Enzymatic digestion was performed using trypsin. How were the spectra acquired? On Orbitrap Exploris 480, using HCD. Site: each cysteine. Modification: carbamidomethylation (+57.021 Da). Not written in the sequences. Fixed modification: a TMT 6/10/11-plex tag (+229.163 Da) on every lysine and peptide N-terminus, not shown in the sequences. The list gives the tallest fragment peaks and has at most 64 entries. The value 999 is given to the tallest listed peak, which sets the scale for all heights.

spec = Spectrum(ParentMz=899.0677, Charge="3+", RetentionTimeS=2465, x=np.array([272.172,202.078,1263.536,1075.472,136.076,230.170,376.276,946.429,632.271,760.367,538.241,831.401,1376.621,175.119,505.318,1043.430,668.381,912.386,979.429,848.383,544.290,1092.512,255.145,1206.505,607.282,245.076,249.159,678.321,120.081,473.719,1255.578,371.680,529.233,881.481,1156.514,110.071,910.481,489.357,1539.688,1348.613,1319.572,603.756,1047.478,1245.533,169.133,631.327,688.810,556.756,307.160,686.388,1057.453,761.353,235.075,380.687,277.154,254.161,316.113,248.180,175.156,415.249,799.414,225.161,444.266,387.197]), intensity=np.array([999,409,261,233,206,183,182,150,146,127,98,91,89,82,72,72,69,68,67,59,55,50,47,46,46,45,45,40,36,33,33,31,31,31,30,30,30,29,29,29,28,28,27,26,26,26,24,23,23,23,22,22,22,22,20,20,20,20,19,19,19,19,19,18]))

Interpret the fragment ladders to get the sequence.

The precursor, m/z 899.0677 with charge state 3+, has neutral mass 2694.181 Da.

y series, read from the C-terminus, starting from water plus a proton (19.018):
y1 175.119: +156.101 = R
y2 272.172: +97.053 = P
y3 387.197: +115.025 = D
y5 607.282: +220.085 = a gap that could be G + Y
y6 678.321: +71.039 = A
y8 912.386: +234.065 = a gap that could be M(+15.99) + S
y9 1043.430: +131.044 = M
y10 1156.514: +113.084 = L/I
y11 1319.572: +163.058 = Y
How far from the last y ion to MH+? 1375.62 = a stretch that the mass alone does not identify

b series, read from the N-terminus, starting from a proton (1.007):
b2 415.249: +414.242 = a gap that could be A + N, or G + Q, after taking off the terminal +229.16
b3 544.290: +129.041 = E
b4 631.327: +87.037 = S
b5 760.367: +129.040 = E
b6 831.401: +71.034 = A
b7 946.429: +115.028 = D
b8 1075.472: +129.043 = E
b9 1206.505: +131.033 = M
b10 1263.536: +57.031 = G
b11 1376.621: +113.085 = L/I
b12 1539.688: +163.067 = Y

These steps get as far as <gap 414.242>ESEADEMGLYLM<gap 234.065>A<gap 220.085>DPR, leaving the gaps open. Mass does not tell L from I, so L stands for either.

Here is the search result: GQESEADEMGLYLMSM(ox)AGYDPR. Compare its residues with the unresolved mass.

414.242 Da is (tmt)-GQ, whose residues add up to 414.243.
234.065 Da is SM(ox), whose residues add up to 234.067.
220.085 Da is GY, whose residues add up to 220.085.
Peptide mass: 2694.181 Da (calculated).

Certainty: strong, 95%
Peak labels:
m/z 175.119: y1
m/z 272.172: y2
m/z 387.197: y3
m/z 607.282: y5
m/z 678.321: y6
m/z 912.386: y8
m/z 1043.430: y9
m/z 1156.514: y10
m/z 1319.572: y11
m/z 415.249: b2
m/z 544.290: b3
m/z 631.327: b4
m/z 760.367: b5
m/z 831.401: b6
m/z 946.429: b7
m/z 1075.472: b8
m/z 1206.505: b9
m/z 1263.536: b10
m/z 1376.621: b11
m/z 1539.688: b12
m/z 254.161: y2-H2O
m/z 255.145: y2-NH3
m/z 761.353: y7-CH4SO
m/z 979.429: y9-CH4SO
m/z 1092.512: y10-CH4SO
m/z 1255.578: y11-CH4SO
m/z 1057.453: b8-H2O
m/z 1245.533: b10-H2O
m/z 1047.478: a8
m/z 235.075: int. SM(ox)
m/z 245.076: int. DE
m/z 249.159: int. LY-CO
m/z 277.154: int. LY
m/z 316.113: int. EAD
m/z 136.076: imm(Y)
m/z 230.170: tag ion